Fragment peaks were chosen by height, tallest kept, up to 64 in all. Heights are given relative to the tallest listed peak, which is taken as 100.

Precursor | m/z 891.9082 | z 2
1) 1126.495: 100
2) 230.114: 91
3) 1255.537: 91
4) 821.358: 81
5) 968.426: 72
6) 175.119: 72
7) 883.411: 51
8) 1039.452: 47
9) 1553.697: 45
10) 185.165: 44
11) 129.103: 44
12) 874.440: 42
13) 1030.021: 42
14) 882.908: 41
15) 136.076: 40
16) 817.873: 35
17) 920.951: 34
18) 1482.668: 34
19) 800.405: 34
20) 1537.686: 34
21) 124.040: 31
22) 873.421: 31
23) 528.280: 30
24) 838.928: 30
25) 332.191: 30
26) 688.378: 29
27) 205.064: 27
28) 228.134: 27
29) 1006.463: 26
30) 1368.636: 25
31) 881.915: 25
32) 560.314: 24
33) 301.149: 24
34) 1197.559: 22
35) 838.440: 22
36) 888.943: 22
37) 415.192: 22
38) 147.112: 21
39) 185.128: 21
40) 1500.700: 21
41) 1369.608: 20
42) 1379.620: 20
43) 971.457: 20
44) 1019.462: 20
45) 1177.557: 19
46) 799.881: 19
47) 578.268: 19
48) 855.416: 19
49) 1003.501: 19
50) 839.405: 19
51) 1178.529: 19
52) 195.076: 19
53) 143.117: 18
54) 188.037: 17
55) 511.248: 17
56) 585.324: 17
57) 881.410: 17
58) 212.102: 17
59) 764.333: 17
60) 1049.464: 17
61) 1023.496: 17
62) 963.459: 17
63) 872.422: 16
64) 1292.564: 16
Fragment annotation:
- y1 +R, 175.119
- y5, 578.268
- y7 +GE, 764.333
- y8 +G, 821.358
- y9 +F, 968.426
- y10 +A, 1039.452
- y11 +S, 1126.495
- y12 +E, 1255.537
- y13 +L, 1368.636
- y14 +N, 1482.668
- y15 +A, 1553.697
- b2 +TQ, 230.114
- b3 +A, 301.149
- b4 +N, 415.192
- b5 +L, 528.280
- b10, 1019.462
- b13 +GES, 1292.564
- b2-H2O, 212.102
- b5-NH3, 511.248
- precursor-H2O^2, 882.908
- precursor-NH3^2, 883.411
- internal NL, 228.134
Putative peptide: TQANLESAFGGESMANR
Est. probability: 99%
Modifications: none
Elemental formula: C72H115N23O28S
Precursor error: +0.9 ppm
Explained intensity: 47%
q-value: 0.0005

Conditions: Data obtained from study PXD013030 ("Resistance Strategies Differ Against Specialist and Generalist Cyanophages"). Protein cleavage by trypsin. Spectra from Q Exactive, fragmentation method HCD.